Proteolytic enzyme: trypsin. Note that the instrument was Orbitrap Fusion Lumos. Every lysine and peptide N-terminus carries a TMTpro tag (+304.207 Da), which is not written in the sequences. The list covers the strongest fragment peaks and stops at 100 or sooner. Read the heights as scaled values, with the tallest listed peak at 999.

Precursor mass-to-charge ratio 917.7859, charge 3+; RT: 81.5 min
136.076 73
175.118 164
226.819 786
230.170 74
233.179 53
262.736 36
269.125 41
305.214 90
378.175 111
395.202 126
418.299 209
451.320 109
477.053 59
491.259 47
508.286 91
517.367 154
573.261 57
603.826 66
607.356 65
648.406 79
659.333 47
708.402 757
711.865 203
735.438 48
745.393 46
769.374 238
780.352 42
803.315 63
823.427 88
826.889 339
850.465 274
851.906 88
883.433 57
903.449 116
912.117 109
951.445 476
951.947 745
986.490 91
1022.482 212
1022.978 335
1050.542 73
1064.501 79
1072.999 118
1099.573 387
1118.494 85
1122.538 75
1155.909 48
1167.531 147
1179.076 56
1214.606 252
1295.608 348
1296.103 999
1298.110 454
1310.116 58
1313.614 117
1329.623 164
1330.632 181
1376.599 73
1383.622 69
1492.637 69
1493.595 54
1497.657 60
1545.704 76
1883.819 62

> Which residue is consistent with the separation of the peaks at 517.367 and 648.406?
Delta = 131.039; match: methionine (M) (residue mass 131.040).

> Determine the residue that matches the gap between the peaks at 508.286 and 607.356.
Peak-to-peak difference 99.070; matches valine (V), residue mass 99.068.

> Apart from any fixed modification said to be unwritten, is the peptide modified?
Nope.

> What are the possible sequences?
IVMSDAERTDDDLYDTVIGYR (confident, 99%)

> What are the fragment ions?
136.076	imm(Y)
175.118	y1
305.214	cleaved tag
378.175	y3-NH3
395.202	y3
418.299	b1
491.259	y4-NH3
508.286	y4
517.367	b2
603.826	b8 2+
607.356	y5
648.406	b3
708.402	y6
711.865	b10 2+
735.438	b4
769.374	b11 2+
823.427	y7
826.889	b12 2+
850.465	b5
883.433	b13 2+
912.117	prec-NH3 3+
951.445	y16 2+
951.947	y16 2+ 13C
986.490	y8
1022.482	b15 2+
1022.978	b15 2+ 13C
1050.542	b7
1072.999	b16 2+
1099.573	y9
1122.538	b17 2+
1167.531	y20 2+
1179.076	b18 2+
1214.606	y10
1329.623	y11
1330.632	y11 13C
1545.704	y13